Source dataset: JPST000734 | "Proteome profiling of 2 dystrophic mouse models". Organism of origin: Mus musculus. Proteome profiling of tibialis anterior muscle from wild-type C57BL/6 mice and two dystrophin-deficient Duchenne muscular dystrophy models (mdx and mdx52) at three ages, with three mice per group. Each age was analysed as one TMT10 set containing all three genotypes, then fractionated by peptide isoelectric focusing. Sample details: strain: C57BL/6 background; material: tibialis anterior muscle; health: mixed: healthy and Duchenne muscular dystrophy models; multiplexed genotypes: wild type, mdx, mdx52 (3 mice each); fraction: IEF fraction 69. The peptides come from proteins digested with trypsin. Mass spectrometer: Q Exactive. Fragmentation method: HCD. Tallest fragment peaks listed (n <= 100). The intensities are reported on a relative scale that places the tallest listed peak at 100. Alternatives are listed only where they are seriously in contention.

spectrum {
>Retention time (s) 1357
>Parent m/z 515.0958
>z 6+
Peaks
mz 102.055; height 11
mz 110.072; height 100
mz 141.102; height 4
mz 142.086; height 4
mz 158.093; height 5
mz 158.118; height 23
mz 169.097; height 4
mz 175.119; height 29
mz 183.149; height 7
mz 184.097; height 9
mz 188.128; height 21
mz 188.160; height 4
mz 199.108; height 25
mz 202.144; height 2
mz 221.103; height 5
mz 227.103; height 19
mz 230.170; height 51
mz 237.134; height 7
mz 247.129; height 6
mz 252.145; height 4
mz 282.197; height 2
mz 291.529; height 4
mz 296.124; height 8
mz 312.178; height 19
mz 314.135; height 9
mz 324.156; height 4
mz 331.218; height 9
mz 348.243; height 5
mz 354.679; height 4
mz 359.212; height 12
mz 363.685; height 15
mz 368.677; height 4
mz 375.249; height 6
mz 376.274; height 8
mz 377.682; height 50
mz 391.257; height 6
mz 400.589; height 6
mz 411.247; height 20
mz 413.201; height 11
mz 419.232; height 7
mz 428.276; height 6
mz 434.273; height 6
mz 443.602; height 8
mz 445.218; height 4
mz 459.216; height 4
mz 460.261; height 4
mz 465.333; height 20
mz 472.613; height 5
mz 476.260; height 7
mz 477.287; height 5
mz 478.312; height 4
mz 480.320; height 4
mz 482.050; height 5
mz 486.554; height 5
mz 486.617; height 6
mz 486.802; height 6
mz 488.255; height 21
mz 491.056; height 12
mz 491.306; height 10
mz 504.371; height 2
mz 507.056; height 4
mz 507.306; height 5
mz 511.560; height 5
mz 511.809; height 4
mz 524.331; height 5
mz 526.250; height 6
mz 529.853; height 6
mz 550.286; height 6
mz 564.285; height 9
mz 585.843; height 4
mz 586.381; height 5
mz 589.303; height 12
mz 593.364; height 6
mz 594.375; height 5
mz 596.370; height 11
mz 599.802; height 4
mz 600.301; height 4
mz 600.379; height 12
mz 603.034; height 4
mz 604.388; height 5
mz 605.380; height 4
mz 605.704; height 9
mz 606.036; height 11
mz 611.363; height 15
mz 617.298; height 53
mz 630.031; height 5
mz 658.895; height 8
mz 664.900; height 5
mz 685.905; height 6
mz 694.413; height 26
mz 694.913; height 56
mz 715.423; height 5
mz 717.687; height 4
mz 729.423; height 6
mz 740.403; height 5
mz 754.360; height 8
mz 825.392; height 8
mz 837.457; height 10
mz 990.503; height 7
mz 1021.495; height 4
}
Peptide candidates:
  [TMT6plex]-EEEHAPEPIVHREEEHAPESIVHR, 99%
Theoretical neutral mass: 3084.5216 Da
Error: +3.1 ppm
Matched intensity: 47%
Backbone bonds with an ion: 13 of 23
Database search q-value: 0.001
Protein match: Cardiomyopathy-associated protein 5 (Cmya5, E9QLJ0)
Organism: Mus musculus
Neutral mass: 3084.531 Da
Annotation:
E immonium	102.055
H immonium	110.072
y1-NH3	158.093
y1	175.119
intact tag	230.170
int(PES-H2O)	296.124
y2	312.178
int(PES)	314.135
int(PEP)	324.156
a1	331.218
b1	359.212
b4-H2O++	368.677
b4++	377.682
y3	411.247
b5++	413.201
y7++	419.232
a2	460.261
b2	488.255
y4-NH3	507.306
y4	524.331
b7++	526.250
a3	589.303
y5	611.363
b3	617.298
y6	740.403
b4	754.360
b5	825.392
y7	837.457